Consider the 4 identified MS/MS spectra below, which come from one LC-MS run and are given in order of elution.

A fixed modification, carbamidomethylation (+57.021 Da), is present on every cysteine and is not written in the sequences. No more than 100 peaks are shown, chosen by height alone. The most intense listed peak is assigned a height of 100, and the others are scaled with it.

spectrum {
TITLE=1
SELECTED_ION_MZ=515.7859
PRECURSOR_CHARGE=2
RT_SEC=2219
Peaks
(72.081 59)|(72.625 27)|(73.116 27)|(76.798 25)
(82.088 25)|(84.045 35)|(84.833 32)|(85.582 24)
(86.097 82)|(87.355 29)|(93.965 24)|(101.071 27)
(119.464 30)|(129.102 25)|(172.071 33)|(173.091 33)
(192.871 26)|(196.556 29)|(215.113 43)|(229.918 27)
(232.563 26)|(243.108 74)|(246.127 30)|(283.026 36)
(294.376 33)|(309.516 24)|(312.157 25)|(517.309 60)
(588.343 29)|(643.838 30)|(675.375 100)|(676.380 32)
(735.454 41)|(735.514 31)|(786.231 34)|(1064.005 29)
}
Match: GGGALSAVAATR
Confidence in the match: probable
Chemical formula: C42H75N15O15
Mass error: +0.5 ppm
Explained intensity: 35%
Cleavages seen: 4 of 11
Peaks accounted for: y6+ 588.343; y7+ 675.375; b3+ 172.071; b4+ 243.108; a4+ 215.113; immonium V 72.081; immonium L/I 86.097; y7+ 13C 676.380

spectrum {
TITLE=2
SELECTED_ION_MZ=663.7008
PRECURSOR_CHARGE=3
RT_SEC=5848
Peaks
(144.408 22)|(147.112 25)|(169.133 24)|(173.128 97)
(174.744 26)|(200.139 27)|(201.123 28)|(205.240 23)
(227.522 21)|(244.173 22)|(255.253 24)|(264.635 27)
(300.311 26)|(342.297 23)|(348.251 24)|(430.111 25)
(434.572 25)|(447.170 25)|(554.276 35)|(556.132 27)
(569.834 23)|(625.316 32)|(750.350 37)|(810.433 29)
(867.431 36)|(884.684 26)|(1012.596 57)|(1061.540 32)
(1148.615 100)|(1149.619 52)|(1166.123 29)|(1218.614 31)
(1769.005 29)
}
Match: ISSVQNIVPALEIANQHR
Confidence in the match: probable
Chemical formula: C86H145N27O27
Mass error: +0.1 ppm
Explained intensity: 32%
Cleavages seen: 4 of 17
Peaks accounted for: y4+ 554.276; y5+ 625.316; y10+ 1148.615; b2+ 201.123; a2+ 173.128; y10+ 13C 1149.619

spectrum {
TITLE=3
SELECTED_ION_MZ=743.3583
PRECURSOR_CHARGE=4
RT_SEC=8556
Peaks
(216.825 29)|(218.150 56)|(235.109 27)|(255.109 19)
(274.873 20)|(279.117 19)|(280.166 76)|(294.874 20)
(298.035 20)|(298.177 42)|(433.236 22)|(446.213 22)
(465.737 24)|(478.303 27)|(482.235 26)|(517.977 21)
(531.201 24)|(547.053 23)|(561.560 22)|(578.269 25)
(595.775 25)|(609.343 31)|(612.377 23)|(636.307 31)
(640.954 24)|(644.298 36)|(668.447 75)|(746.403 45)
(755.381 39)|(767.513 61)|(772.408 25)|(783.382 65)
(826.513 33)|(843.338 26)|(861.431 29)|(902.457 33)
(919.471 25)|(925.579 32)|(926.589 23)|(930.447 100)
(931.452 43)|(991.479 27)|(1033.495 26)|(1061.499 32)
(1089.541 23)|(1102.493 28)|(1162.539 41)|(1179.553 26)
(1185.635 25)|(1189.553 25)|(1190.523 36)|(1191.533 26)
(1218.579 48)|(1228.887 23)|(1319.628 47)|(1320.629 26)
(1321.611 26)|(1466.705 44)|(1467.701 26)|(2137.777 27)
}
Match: QVDRPGFFMEPTVFTEVEDHMFIAK
Confidence in the match: probable
Chemical formula: C136H200N32O39S2
Mass error: -1.7 ppm
Explained intensity: 53%
Cleavages seen: 10 of 24
Peaks accounted for: y2+ 218.150; y4+ 478.303; y5+ 609.343; y6+ 746.403; y7+ 861.431; y9+ 1089.541; y10+ 1218.579; y11+ 1319.628; y12+ 1466.705; y13++ 783.382; y20-NH3++ 1179.553; b4-NH3+ 482.235; b6-NH3+ 636.307; b8-NH3+ 930.447; b9-NH3+ 1061.499; b10-H2O+ 1189.553; b10-NH3+ 1190.523; b10-NH3++ 595.775; b11-NH3++ 644.298; int. FM 279.117; int. PTV-H2O 280.166; int. PTV 298.177; int. DHMF 531.201; b8-NH3+ 13C 931.452; b10-NH3+ 13C 1191.533; y11+ 13C 1320.629; y12+ 13C 1467.701

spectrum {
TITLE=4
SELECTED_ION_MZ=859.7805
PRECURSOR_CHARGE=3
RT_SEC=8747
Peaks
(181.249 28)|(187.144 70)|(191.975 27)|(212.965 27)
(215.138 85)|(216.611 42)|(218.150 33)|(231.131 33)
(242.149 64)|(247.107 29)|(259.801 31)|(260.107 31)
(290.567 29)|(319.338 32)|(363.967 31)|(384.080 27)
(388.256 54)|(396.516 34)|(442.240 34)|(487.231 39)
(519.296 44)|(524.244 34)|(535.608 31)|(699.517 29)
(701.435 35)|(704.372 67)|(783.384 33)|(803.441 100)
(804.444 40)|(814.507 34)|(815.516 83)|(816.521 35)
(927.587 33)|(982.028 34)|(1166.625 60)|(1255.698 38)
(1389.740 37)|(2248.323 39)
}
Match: TLLQFVGTSTFSEYTVVNAMAVAK
Confidence in the match: probable
Chemical formula: C117H185N27O36S
Mass error: +0.0 ppm
Explained intensity: 39%
Cleavages seen: 7 of 23
Peaks accounted for: y2+ 218.150; y4+ 388.256; y5+ 519.296; y7+ 704.372; y8+ 803.441; y11+ 1166.625; b2+ 215.138; a2+ 187.144; int. AVA 242.149; y8+ 13C 804.444

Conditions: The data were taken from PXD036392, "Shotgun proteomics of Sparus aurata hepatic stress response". The sample analysed here came from Sparus aurata. The sample: material: liver; trial: overcrowding; time: 54 days. Protease for the digest: trypsin. Acquisition instrument: Q Exactive.